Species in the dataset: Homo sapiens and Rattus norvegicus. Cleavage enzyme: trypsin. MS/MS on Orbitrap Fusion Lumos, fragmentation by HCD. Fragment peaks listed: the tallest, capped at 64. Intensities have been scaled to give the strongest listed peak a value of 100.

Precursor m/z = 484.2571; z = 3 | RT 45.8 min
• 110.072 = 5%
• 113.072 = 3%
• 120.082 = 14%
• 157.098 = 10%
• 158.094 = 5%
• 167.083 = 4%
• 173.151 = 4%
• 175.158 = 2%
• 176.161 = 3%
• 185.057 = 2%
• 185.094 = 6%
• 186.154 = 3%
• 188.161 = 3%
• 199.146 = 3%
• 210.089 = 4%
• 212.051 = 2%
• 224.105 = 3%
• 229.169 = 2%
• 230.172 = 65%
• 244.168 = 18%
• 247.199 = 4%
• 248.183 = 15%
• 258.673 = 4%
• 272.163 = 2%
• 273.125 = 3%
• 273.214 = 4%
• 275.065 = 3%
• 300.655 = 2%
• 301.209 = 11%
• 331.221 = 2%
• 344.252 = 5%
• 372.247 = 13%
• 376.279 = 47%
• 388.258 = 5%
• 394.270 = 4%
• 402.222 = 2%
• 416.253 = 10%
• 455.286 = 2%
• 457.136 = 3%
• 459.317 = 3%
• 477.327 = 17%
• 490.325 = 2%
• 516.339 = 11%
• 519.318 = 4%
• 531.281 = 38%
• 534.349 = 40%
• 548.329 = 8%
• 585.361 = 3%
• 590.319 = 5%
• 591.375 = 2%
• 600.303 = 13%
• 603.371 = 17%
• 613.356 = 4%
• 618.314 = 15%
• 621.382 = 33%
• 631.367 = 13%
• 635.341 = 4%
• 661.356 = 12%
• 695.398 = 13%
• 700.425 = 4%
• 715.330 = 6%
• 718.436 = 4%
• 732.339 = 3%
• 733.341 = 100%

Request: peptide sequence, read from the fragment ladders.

Neutral mass 1449.749 Da (precursor m/z 484.2571, 3+).

y ladder as read from the C-terminus, with water plus a proton (19.018) as the base:
y1 376.279: +357.261 = K(+229.16)
y2 477.327: +101.048 = T
y3 534.349: +57.022 = G
y4 621.382: +87.033 = S
y5 718.436: +97.054 = P
Beyond the last y ion, up to the whole peptide (MH+): 732.32 = an unassigned stretch

The b ions, taken from the N-terminus, build up from a proton (1.007):
b1 416.253: +415.246 = W with the terminal +229.16
b2 531.281: +115.028 = D
b3 618.314: +87.033 = S
b4 733.341: +115.027 = D

The match is the peptide [+229.1629]-WDSDPSGTK[+229.1629]. Its calculated mass is 1449.751 Da.

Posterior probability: 99%
Peak identities:
internal PS-CO: 157.098
internal PS-H2O: 167.083
internal PS: 185.094
intact tag: 230.172
y3-H2O++: 258.673
y1: 376.279
a1: 388.258
b1: 416.253
y2-H2O: 459.317
y2: 477.327
y3-H2O: 516.339
b2: 531.281
y3: 534.349
a3: 590.319
b3-H2O: 600.303
y4-H2O: 603.371
b3: 618.314
y4: 621.382
y5-H2O: 700.425
b4-H2O: 715.330
y5: 718.436
b4: 733.341